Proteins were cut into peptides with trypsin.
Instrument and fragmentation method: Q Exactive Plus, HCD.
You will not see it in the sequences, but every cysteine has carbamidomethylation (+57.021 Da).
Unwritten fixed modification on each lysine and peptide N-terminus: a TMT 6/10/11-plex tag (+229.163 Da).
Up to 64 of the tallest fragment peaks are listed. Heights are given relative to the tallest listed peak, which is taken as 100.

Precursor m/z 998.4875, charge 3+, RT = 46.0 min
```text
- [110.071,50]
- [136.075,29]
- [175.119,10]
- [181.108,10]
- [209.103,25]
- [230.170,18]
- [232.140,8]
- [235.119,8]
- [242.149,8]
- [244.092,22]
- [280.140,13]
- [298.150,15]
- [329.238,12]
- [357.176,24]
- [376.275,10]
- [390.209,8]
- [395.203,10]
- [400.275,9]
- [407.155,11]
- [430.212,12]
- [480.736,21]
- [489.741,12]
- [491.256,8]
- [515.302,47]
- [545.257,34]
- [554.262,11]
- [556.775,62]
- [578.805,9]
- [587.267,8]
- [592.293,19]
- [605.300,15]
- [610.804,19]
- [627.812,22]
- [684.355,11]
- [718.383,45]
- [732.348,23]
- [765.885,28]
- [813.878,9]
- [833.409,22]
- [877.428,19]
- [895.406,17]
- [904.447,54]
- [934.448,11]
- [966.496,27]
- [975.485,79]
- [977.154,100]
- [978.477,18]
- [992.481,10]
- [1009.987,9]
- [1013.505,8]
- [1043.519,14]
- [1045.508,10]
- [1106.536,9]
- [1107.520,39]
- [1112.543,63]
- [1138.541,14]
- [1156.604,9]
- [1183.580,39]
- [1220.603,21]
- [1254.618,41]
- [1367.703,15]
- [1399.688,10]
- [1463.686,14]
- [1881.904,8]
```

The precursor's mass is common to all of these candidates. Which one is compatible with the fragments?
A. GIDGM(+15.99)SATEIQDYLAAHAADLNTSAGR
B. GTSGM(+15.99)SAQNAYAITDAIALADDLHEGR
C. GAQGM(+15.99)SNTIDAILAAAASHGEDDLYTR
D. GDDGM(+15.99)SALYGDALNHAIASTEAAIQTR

A. Count of matched b and y ions: 29 for A, 2 for B, 4 for C and 1 for D.

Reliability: 99%
Fragment annotation: 175.119 is y1, 232.140 is y2, 390.209 is y4, 491.256 is y5, 605.300 is y6, 718.383 is y7, 833.409 is y8, 904.447 is y9, 975.485 is y10, 1112.543 is y11, 556.775 is y11(2+), 1183.580 is y12, 592.293 is y12(2+), 1254.618 is y13, 627.812 is y13(2+), 1367.703 is y14, 684.355 is y14(2+), 765.885 is y15(2+), 400.275 is b2, 515.302 is b3, 877.428 is b7, 978.477 is b8, 1107.520 is b9, 1220.603 is b10, 1463.686 is b12, 1881.904 is b16, 1009.987 is b17(2+), 1045.508 is b18(2+), 1138.541 is b20(2+), 1043.519 is b9-64, 1156.604 is b10-64, 1399.688 is b12-64, 977.154 is parent-64(3+), 992.481 is parent-18(3+), 181.108 is internal-AH-28, 209.103 is internal-AH, 242.149 is internal-IQ, 244.092 is internal-QD, 280.140 is internal-AAH, 357.176 is internal-IQD, 407.155 is internal-QDY, 110.071 is imm. H, 136.075 is imm. Y, 230.170 is cleaved tag